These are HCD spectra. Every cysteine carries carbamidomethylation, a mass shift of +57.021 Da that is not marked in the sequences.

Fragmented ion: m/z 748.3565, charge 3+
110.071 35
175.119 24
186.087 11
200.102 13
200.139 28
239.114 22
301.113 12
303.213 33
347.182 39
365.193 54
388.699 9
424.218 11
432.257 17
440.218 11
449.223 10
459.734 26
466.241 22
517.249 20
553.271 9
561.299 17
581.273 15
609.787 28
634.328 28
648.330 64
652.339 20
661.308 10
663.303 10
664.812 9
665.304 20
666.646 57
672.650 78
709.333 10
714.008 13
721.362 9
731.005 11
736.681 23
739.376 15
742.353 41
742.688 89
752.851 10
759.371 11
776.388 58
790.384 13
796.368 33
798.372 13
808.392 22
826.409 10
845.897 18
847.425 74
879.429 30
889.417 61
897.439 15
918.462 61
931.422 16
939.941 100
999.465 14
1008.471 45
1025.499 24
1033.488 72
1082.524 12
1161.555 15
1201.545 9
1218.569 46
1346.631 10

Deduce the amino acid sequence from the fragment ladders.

The precursor ion at m/z 748.3565 carries charge 3+, so its neutral mass is 2242.048 Da.

y series, read from the C-terminus, starting from water plus a proton (19.018):
y1 175.119: +156.101 = R
y2 303.213: +128.094 = K
y3 432.257: +129.044 = E
y4 561.299: +129.042 = E
y5 648.330: +87.031 = S
y6 776.388: +128.058 = Q
y7 847.425: +71.037 = A
y8 918.462: +71.037 = A
y9 1033.488: +115.026 = D
y10 1161.555: +128.067 = Q
y11 1218.569: +57.014 = G
y12 1346.631: +128.062 = Q
The gap from the last y ion to the whole peptide (MH+) is 896.42, which corresponds to a gap, left open

Stepping through the b ions from the N-terminus, beginning from a proton (1.007):
b 365.193: +364.186 = a gap, left open
b 466.241: +101.048 = T
b 553.271: +87.030 = S
b 652.339: +99.068 = V
b 739.376: +87.037 = S
b 826.409: +87.033 = S
b 897.439: +71.030 = A
b 1025.499: +128.060 = Q
b 1082.524: +57.025 = G

The steps fix [gap 364.186]TSVSSAQGQDAAQSEEKR, where a mass stands for residues that they leave open.

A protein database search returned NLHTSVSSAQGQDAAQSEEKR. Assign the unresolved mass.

364.186 = NLH (calculated 364.186)
Calculated mass 2242.057 Da; observed 2242.048 Da.

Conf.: confident, 99%
Identified fragments:
y1	175.119
y2	303.213
y3	432.257
y4	561.299
y5	648.330
y6	776.388
y6²⁺	388.699
y7	847.425
y7²⁺	424.218
y8	918.462
y8²⁺	459.734
y9	1033.488
y9²⁺	517.249
y10	1161.555
y10²⁺	581.273
y11	1218.569
y11²⁺	609.787
y12	1346.631
y13²⁺	709.333
y14²⁺	752.851
y15²⁺	796.368
y16²⁺	845.897
y17²⁺	889.417
y18²⁺	939.941
y19²⁺	1008.471
y19³⁺	672.650
b3	365.193
b4	466.241
b5	553.271
b6	652.339
b7	739.376
b8	826.409
b9	897.439
b9²⁺	449.223
b10	1025.499
b11	1082.524
b13²⁺	663.303
b16²⁺	798.372
y11-NH3	1201.545
y12-H2O²⁺	664.812
y12-NH3²⁺	665.304
y18-NH3²⁺	931.422
y19-H2O²⁺	999.465
b3-H2O	347.182
b6-H2O	634.328
b7-H2O	721.362
b8-H2O	808.392
b9-H2O	879.429
b9-H2O²⁺	440.218
a2	200.139
parent-H2O³⁺	742.353
parent-NH3³⁺	742.688
int. QG	186.087
int. AQ	200.102
int. HT	239.114
int. GQD	301.113
imm(H)	110.071